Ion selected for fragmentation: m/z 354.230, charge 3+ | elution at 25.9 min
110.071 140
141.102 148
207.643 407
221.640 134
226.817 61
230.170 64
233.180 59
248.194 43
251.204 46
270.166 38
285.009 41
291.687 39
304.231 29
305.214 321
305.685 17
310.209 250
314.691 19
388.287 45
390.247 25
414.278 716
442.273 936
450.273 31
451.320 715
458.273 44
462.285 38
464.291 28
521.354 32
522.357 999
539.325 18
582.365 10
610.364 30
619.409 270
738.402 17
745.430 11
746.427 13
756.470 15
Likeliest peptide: LNITPAK(+304.21) (65%)
Observed mass: 1059.668 Da
Peaks accounted for:
  451.320 y(1) +K(+304.21)
  522.357 y(2) +A
  619.409 y(3) +P
  310.209 y(3) 2+
  305.214 tag ion

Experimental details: Proteins were subjected to digestion with trypsin. Analysis was carried out on Orbitrap Fusion Lumos.